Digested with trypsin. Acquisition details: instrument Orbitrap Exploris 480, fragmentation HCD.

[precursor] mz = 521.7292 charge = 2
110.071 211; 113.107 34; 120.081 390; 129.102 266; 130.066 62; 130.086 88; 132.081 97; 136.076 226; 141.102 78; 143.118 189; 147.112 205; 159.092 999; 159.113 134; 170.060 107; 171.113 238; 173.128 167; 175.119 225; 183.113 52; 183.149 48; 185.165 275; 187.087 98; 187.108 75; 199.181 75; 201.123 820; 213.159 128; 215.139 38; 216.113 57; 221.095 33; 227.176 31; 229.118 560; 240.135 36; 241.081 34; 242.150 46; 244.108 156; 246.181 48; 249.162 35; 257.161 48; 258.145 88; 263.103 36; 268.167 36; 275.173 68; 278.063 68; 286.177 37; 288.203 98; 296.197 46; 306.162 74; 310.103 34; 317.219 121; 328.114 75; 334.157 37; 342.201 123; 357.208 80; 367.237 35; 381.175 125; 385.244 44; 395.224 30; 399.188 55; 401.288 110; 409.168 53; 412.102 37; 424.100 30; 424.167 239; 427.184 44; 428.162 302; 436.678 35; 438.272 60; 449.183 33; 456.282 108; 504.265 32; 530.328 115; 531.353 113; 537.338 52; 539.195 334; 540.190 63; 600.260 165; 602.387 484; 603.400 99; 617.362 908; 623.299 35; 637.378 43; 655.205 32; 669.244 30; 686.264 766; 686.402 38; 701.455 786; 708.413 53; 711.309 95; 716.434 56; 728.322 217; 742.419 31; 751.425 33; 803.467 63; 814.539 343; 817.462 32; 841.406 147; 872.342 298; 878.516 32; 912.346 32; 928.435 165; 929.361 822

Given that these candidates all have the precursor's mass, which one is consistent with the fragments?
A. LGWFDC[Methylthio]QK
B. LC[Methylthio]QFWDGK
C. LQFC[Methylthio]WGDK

Answer: A
Matched b and y ions per candidate: 10 for A, 2 for B and 3 for C.

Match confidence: high
Peak annotations:
y1+	147.112
y2+	275.173
y3+	424.167
y4+	539.195
y5+	686.264
y6+	872.342
y6++	436.678
y7+	929.361
b2+	171.113
b4+	504.265
y1-H2O+	129.102
y1-NH3+	130.086
y2-H2O+	257.161
y2-NH3+	258.145
y5-NH3+	669.244
y6-NH3++	428.162
y7-NH3+	912.346
a2+	143.118
internal FDC[Methylthio]	412.102
internal WFD	449.183
imm. F	120.081
imm. W	159.092
Probably mixed in: DLIVATIAVK (2+), giving b2+ 229.118, y2+ 246.181, y3+ 317.219, b3+ 342.201, y5+ 531.353, y6+ 602.387, y7+ 701.455, y8+ 814.539